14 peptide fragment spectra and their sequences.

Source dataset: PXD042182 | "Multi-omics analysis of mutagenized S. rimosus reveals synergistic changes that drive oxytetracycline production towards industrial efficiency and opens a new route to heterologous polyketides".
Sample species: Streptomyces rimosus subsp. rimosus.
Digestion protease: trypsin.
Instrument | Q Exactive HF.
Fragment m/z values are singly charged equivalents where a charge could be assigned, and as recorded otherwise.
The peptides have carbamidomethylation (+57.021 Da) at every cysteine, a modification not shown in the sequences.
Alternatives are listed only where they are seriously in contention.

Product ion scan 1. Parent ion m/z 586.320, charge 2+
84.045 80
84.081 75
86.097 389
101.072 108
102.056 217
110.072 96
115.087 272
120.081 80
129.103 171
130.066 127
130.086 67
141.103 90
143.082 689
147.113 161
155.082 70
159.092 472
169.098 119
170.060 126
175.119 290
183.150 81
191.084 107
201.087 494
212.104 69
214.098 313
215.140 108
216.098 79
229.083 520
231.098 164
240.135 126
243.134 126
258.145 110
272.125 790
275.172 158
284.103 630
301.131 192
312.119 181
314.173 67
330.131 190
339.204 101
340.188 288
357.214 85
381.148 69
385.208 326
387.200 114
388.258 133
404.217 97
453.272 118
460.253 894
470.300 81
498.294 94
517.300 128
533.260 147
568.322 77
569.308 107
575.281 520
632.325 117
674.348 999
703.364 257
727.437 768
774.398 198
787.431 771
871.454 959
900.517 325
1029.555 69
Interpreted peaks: 175.119 = y(1); 460.253 = y(4); 575.281 = y(5); 674.348 = y(6); 787.431 = y(7); 900.517 = y(8); 1029.555 = y(9); 143.082 = b(2); 272.125 = b(3); 385.208 = b(4); 498.294 = b(5); 115.087 = a(2); 357.214 = a(4); 470.300 = a(5); 201.087 = int AE; 215.140 = int EL-CO; 243.134 = int EL; 314.173 = int AEL; 84.045 = E-H2O immonium; 86.097 = L/I immonium; 102.056 = E immonium
Proposed peptides:
1. AAELLVDSPTR | 0.99
PTMs: none | Explained intensity: 48% | Order not shown by the fragments: S8-T10

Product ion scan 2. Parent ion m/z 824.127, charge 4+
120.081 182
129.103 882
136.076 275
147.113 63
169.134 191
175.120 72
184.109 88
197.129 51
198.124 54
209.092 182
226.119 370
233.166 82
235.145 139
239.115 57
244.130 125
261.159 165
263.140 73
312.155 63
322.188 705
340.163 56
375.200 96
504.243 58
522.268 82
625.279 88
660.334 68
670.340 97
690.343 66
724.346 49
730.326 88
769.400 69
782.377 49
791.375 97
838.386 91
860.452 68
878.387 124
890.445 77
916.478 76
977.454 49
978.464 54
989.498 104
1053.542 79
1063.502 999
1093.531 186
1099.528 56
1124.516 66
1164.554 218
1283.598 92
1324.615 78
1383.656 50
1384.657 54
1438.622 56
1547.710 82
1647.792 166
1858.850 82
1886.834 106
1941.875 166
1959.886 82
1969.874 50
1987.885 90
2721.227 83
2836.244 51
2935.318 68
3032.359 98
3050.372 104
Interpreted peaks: 175.120 = y(1); 322.188 = y(2); 625.279 = y(5); 724.346 = y(6); 838.386 = y(7); 1063.502 = y(9); 1164.554 = y(10); 3050.372 = y(28); 244.130 = b(2); 1053.542 = b(10); 504.243 = b(15)³⁺; 1283.598 = y(11)-H2O; 2721.227 = y(25)-H2O; 2836.244 = y(26)-H2O; 2935.318 = y(27)-H2O; 3032.359 = y(28)-H2O; 226.119 = b(2)-H2O; 169.134 = int PV-CO; 197.129 = int PV; 239.115 = int HT; 312.155 = int PVD; 340.163 = int PQN; 120.081 = F immonium; 136.076 = Y immonium
Proposed peptides:
1. DKPVDGTRPSPADSSGYFDHTPQNVGMDFR | 0.90
PTMs: none | Explained intensity: 49% | Order not shown by the fragments: D1-K2, P3-S10, P11-S15, G16-H20, P22-Q23, G26-D28

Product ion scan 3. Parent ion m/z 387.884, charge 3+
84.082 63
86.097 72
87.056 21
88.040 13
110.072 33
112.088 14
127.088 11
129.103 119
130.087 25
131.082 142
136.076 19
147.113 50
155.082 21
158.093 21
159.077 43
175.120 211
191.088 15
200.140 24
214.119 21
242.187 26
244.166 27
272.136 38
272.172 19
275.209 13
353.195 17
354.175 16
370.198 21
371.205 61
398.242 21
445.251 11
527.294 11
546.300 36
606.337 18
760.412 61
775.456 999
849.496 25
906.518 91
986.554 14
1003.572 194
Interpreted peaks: 147.113 = y(1); 244.166 = y(2); 398.242 = y(4); 849.496 = y(8); 906.518 = y(9); 1003.572 = y(10); 159.077 = b(2); 129.103 = y(1)-H2O; 130.087 = y(1)-NH3; 445.251 = y(9)-NH3²⁺; 986.554 = y(10)-NH3; 131.082 = a(2); 606.337 = int PGPRPT; 84.082 = K-NH3 immonium; 112.088 = R-NH3 immonium
Proposed peptides:
1. SAPGPRPTPGPK | 0.99
PTMs: none | Explained intensity: 32% | Order not shown by the fragments: S1-A2, P5-T8, P9-G10

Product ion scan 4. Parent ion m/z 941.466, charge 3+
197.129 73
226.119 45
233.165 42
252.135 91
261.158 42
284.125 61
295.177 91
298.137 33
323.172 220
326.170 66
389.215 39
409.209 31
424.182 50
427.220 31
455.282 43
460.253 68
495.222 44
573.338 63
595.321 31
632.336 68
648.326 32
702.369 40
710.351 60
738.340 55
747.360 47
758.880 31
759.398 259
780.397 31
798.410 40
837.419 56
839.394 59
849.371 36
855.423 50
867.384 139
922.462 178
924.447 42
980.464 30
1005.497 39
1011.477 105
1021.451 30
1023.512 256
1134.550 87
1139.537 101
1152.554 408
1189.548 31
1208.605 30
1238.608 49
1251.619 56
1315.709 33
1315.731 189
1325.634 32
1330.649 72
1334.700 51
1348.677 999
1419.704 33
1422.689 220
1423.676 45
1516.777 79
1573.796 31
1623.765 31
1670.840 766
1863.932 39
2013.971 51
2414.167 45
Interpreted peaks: 389.215 = y(3); 460.253 = y(4); 573.338 = y(5); 702.369 = y(6); 759.398 = y(7); 922.462 = y(8); 1251.619 = y(11); 1348.677 = y(12); 1419.704 = y(13); 710.351 = y(13)²⁺; 1516.777 = y(14); 758.880 = y(14)²⁺; 1573.796 = y(15); 1325.634 = y(27)²⁺; 798.410 = b(9); 855.423 = b(10); 1023.512 = b(12); 1152.554 = b(13); 1670.840 = b(19); 1330.649 = y(12)-H2O; 780.397 = b(9)-H2O; 837.419 = b(10)-H2O; 1005.497 = b(12)-H2O; 1134.550 = b(13)-H2O; 197.129 = int PV; 226.119 = int AGP; 252.135 = int PGP; 284.125 = int PAD; 298.137 = int PAE; 323.172 = int PGPA; 326.170 = int PVE; 427.220 = int PVET
Proposed peptides:
1. TALPADGTAGPAEPGPAPVETYGELAVDR | 0.99
PTMs: none | Explained intensity: 69% | Order not shown by the fragments: T1-A2, L3-A9, P11-A12, E20-T21, V27-R29

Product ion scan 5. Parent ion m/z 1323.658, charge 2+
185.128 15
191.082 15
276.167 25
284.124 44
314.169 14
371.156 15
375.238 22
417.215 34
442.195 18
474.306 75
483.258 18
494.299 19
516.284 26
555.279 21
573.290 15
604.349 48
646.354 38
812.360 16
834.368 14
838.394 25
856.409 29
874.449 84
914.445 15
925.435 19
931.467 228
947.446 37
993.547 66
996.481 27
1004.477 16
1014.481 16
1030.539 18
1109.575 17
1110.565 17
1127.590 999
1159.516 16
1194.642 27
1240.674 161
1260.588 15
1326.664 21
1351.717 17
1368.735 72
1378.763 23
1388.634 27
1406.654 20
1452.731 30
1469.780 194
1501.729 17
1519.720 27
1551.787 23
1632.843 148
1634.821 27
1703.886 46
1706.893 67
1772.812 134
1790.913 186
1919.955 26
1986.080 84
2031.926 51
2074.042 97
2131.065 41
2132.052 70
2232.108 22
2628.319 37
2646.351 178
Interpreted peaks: 276.167 = y(2); 375.238 = y(3); 474.306 = y(4); 646.354 = y(6); 874.449 = y(8); 931.467 = y(9); 1030.539 = y(10); 1127.590 = y(11); 1240.674 = y(12); 1368.735 = y(13); 1469.780 = y(14); 1632.843 = y(15); 1703.886 = y(16); 1790.913 = y(17); 1919.955 = y(18); 2074.042 = y(20); 2131.065 = y(21); 2232.108 = y(22); 185.128 = b(2); 314.169 = b(3); 573.290 = b(6); 856.409 = b(9); 1014.481 = b(11); 1406.654 = b(14); 1519.720 = b(15); 914.445 = y(9)-NH3; 1109.575 = y(11)-H2O; 1110.565 = y(11)-NH3; 1351.717 = y(13)-NH3; 555.279 = b(6)-H2O; 838.394 = b(9)-H2O; 925.435 = b(10)-H2O; 1159.516 = b(12)-H2O; 1260.588 = b(13)-H2O; 1388.634 = b(14)-H2O; 1501.729 = b(15)-H2O; 284.124 = int PGE; 371.156 = int PGES; 442.195 = int PGESA; 2132.052 = y(21) isotope
Proposed peptides:
1. LAETTGPGESAYTQLPVGPMGDVVTR | 0.99
PTMs: none | Explained intensity: 74% | Order not shown by the fragments: L1-A2, P7-G8, P19-M20, G21-D22, T25-R26

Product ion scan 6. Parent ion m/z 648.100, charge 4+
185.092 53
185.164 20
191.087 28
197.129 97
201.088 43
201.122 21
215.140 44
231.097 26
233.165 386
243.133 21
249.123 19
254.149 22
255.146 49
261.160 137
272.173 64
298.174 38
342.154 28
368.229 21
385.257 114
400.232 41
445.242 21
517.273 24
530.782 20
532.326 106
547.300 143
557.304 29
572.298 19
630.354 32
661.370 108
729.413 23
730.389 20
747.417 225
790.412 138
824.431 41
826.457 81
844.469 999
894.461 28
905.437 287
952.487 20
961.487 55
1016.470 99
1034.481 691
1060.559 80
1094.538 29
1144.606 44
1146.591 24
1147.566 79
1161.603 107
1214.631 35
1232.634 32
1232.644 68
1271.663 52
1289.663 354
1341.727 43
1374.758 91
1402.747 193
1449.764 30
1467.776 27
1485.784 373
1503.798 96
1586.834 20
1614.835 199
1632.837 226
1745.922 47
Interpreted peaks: 272.173 = y(2); 400.232 = y(3); 547.300 = y(4); 747.417 = y(6); 844.469 = y(7); 824.431 = b(9); 961.487 = b(10); 1060.559 = b(11); 530.782 = b(11)²⁺; 1161.603 = b(12); 1232.634 = b(13); 1289.663 = b(14); 1402.747 = b(15); 1503.798 = b(16); 1632.837 = b(17); 1745.922 = b(18); 255.146 = y(2)-NH3; 729.413 = y(6)-H2O; 730.389 = y(6)-NH3; 826.457 = y(7)-H2O; 572.298 = b(12)-H2O²⁺; 1214.631 = b(13)-H2O; 1271.663 = b(14)-H2O; 1485.784 = b(16)-H2O; 1614.835 = b(17)-H2O; 1374.758 = a(15); 197.129 = int PV; 201.122 = int VT; 215.140 = int IT; 231.097 = int TE; 243.133 = int EL; 249.123 = int TF; 298.174 = int PVT; 445.242 = int PVTF
Proposed peptides:
1. GSTGGITHLHVTAGLTELPVTFQPR | 0.99
PTMs: none | Explained intensity: 59% | Order not shown by the fragments: G1-L9, V20-T21, P24-R25

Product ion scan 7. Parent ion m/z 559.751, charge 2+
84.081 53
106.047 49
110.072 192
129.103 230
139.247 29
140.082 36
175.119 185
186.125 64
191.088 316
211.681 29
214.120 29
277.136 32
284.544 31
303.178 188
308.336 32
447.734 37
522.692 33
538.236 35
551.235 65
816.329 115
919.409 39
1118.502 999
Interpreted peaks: 175.119 = y(1); 303.178 = y(3); 538.236 = b(4); 816.329 = b(6); 277.136 = b(2)-NH3; 551.235 = precursor-NH3²⁺; 1118.502 = precursor; 110.072 = H immonium
Proposed peptides:
1. HREDYDGAR | 0.90
PTMs: none | Explained intensity: 64% | Order not shown by the fragments: H1-D4, Y5-D6, G7-A8

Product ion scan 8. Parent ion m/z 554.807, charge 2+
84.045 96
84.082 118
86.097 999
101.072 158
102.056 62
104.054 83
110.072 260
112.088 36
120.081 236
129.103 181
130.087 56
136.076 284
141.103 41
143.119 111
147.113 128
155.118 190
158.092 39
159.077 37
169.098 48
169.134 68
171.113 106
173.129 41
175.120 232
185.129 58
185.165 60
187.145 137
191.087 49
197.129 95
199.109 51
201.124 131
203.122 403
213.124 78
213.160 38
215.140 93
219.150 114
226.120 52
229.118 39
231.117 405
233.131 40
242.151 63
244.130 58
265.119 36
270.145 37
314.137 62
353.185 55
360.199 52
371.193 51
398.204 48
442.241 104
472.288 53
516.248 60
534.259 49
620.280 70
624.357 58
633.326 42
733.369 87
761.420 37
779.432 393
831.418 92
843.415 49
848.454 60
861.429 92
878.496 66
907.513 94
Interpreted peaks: 147.113 = y(1); 779.432 = y(7); 878.496 = y(8); 231.117 = b(2); 129.103 = y(1)-H2O; 130.087 = y(1)-NH3; 761.420 = y(7)-H2O; 203.122 = a(2); 270.145 = int PTA; 371.193 = int PTAT; 534.259 = int PTATY; 633.326 = int PTATYV; 84.082 = K-NH3 immonium; 104.054 = M immonium; 136.076 = Y immonium
Proposed peptides:
1. VMVPTATYVK | 0.90
PTMs: none | Explained intensity: 32% | Order not shown by the fragments: V1-M2, P4-V9

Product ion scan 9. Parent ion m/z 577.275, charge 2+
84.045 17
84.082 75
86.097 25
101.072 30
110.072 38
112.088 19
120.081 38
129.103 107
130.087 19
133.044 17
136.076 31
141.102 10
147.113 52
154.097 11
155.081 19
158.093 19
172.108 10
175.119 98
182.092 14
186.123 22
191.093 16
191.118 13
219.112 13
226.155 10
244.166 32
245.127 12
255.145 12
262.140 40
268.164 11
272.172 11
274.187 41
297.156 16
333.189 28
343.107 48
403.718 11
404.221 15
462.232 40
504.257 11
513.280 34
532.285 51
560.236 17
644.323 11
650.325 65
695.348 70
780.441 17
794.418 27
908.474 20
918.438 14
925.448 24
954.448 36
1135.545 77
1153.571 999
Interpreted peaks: 175.119 = y(1); 532.285 = y(5); 695.348 = y(6); 794.418 = y(7); 954.448 = y(8); 158.093 = y(1)-NH3; 182.092 = b(2)-H2O; 343.107 = b(3)-NH3; 101.072 = a(1); 172.108 = a(2); 84.045 = Q-NH3 immonium; 112.088 = R-NH3 immonium; 133.044 = C(cam) immonium; 136.076 = Y immonium
Proposed peptides:
1. QACVYGAQTR | 0.99
PTMs: only the fixed ones | Explained intensity: 19% | Order not shown by the fragments: Q1-A2, G6-T9

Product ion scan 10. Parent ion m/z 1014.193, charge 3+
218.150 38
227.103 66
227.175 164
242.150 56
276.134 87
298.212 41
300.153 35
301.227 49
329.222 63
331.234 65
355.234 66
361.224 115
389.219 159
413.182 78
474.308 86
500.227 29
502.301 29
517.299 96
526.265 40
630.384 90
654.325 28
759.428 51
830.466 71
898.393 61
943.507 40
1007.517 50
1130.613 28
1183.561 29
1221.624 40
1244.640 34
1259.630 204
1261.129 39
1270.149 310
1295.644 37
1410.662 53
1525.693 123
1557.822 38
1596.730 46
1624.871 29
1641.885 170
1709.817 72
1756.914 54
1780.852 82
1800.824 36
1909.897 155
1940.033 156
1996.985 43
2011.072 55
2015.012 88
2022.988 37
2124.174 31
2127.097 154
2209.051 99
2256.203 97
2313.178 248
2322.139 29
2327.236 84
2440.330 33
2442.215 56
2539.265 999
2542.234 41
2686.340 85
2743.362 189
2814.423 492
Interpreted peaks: 218.150 = y(2); 331.234 = y(3); 517.299 = y(5); 630.384 = y(6); 759.428 = y(7); 830.466 = y(8); 1244.640 = y(12); 1641.885 = y(15); 1756.914 = y(16); 1007.517 = y(18)²⁺; 2127.097 = y(19); 2313.178 = y(20); 2442.215 = y(21); 1221.624 = y(21)²⁺; 2539.265 = y(22); 1270.149 = y(22)²⁺; 2686.340 = y(23); 2743.362 = y(24); 2814.423 = y(25); 227.175 = b(2); 298.212 = b(3); 355.234 = b(4); 502.301 = b(5); 1624.871 = y(15)-NH3; 1996.985 = y(18)-NH3; 1261.129 = y(22)-H2O²⁺; 474.308 = a(5); 227.103 = int PE; 242.150 = int LQ; 276.134 = int AGF; 389.219 = int IAGF; 413.182 = int PEW; 526.265 = int PEWL; 654.325 = int PEWLQ
Proposed peptides:
1. IIAGFPEWLQEDQRIDDALAELGELAK | 0.99
PTMs: none | Explained intensity: 68% | Order not shown by the fragments: Q10-E11, Q13-I15, D16-L19, G23-E24, A26-K27

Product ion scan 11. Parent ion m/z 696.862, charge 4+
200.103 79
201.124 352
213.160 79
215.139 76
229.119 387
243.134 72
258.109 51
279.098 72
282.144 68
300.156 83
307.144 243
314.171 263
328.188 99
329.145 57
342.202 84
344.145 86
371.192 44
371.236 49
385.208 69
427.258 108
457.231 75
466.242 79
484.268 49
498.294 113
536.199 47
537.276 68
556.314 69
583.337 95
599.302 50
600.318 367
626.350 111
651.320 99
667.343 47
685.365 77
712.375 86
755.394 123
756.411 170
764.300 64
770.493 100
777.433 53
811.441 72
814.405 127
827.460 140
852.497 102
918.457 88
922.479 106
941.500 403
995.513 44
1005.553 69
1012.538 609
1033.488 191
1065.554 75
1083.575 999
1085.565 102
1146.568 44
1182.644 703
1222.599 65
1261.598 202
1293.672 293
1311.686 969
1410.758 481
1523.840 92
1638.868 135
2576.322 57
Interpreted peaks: 307.144 = y(2); 600.318 = y(5); 827.460 = y(7); 941.500 = y(8); 1012.538 = y(9); 1083.575 = y(10); 1182.644 = y(11); 1311.686 = y(12); 1410.758 = y(13); 1523.840 = y(14); 1638.868 = y(15); 314.171 = b(3); 427.258 = b(4); 498.294 = b(5); 626.350 = b(6); 755.394 = b(7); 918.457 = b(8); 1033.488 = b(9); 1146.568 = b(10); 1261.598 = b(11); 995.513 = y(9)-NH3; 1293.672 = y(12)-H2O; 200.103 = int AQ; 201.124 = int DL-CO; 213.160 = int LV; 215.139 = int LE-CO; 229.119 = int DL; 243.134 = int LE; 258.109 = int QE; 279.098 = int YD; 282.144 = int EVA-H2O; 300.156 = int EVA; 328.188 = int DLV; 329.145 = int AQE; 342.202 = int LDL; 344.145 = int DLD; 371.192 = int EVAA; 457.231 = int DLDL; 536.199 = int QEYD
Proposed peptides:
1. ALELAQEYDLDLVEVAANARPPVCK | 0.99
PTMs: only the fixed ones | Explained intensity: 81% | Order not shown by the fragments: A1-E3, A19-R20, P21-V23, C24-K25

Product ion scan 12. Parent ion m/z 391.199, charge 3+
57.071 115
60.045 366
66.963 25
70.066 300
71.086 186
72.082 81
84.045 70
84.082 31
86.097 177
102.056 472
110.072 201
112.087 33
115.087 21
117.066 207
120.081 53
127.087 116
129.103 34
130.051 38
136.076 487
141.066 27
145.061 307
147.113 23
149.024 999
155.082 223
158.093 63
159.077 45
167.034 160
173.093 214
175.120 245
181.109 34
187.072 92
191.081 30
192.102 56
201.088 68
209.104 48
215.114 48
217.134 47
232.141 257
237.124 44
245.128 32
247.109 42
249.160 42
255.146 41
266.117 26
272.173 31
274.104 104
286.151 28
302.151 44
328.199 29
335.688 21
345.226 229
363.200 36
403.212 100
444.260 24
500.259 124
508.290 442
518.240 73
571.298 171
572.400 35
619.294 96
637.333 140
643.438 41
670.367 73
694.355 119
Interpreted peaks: 175.120 = y(1); 363.200 = y(3); 500.259 = y(4); 571.298 = y(5); 286.151 = y(5)²⁺; 670.367 = y(6); 335.688 = y(6)²⁺; 201.088 = b(2); 158.093 = y(1)-NH3; 173.093 = a(2); 302.151 = int GPF; 60.045 = S immonium; 70.066 = P immonium; 72.082 = V immonium; 84.045 = E-H2O immonium; 102.056 = E immonium; 110.072 = H immonium; 112.087 = R-NH3 immonium; 120.081 = F immonium
Proposed peptides:
1. AEGPFVAHSTR | 0.99
PTMs: none | Explained intensity: 33% | Order not shown by the fragments: A1-E2, G3-F5, S9-T10

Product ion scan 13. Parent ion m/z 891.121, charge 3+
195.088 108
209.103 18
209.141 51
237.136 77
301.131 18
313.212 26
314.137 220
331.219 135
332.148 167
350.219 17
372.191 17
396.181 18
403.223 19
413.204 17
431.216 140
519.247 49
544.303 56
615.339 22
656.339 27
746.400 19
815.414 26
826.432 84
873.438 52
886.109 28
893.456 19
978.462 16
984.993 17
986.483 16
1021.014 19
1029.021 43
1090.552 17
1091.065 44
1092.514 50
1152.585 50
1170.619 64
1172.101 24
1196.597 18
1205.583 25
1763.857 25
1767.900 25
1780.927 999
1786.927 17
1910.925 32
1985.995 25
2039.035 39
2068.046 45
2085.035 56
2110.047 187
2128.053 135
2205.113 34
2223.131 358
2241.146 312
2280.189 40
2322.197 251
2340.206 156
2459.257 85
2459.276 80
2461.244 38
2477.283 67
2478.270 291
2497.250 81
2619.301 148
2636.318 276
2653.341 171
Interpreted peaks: 331.219 = y(2); 893.456 = y(15)²⁺; 1985.995 = y(17); 1029.021 = y(18)²⁺; 2128.053 = y(19); 2241.146 = y(20); 2340.206 = y(21); 1170.619 = y(21)²⁺; 2477.283 = y(22); 826.432 = y(22)³⁺; 195.088 = b(2); 332.148 = b(3); 431.216 = b(4); 544.303 = b(5); 615.339 = b(6); 2497.250 = b(23); 313.212 = y(2)-H2O; 1767.900 = y(15)-H2O; 984.993 = y(17)-NH3²⁺; 2039.035 = y(18)-H2O; 2110.047 = y(19)-H2O; 2223.131 = y(20)-H2O; 2322.197 = y(21)-H2O; 2459.257 = y(22)-H2O; 314.137 = b(3)-H2O; 413.204 = b(4)-H2O; 403.223 = a(4); 209.141 = int HV-CO; 237.136 = int HV; 350.219 = int HVI
Proposed peptides:
1. GHHVIAAAENRPQMTGLIEEADRR | 0.90
PTMs: none | Explained intensity: 52% | Order not shown by the fragments: G1-H2, A8-E9, N10-D22

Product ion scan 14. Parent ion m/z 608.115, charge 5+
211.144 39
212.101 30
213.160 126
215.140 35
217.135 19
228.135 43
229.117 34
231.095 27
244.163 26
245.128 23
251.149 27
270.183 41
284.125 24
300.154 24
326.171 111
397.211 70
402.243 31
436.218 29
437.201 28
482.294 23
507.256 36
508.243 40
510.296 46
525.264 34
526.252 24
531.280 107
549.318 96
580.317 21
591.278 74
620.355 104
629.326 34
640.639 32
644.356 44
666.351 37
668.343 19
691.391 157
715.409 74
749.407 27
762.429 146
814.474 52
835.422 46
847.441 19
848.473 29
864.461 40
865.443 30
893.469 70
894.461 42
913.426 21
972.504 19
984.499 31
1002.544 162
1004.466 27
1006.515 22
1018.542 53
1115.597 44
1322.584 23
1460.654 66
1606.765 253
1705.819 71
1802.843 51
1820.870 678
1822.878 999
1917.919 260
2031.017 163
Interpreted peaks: 402.243 = y(3); 549.318 = y(4); 620.355 = y(5); 691.391 = y(6); 762.429 = y(7); 893.469 = y(8); 666.351 = y(12)²⁺; 215.140 = b(2); 1606.765 = b(16); 1705.819 = b(17); 1820.870 = b(18); 1917.919 = b(19); 2031.017 = b(20); 1802.843 = b(18)-H2O; 211.144 = int PI; 228.135 = int VQ; 326.171 = int DPI
Proposed peptides:
1. ITFHGTGGHGSRPETAVDPILMAAAFVQR | 0.90
PTMs: none | Explained intensity: 45% | Order not shown by the fragments: I1-T2, F3-A16, V27-R29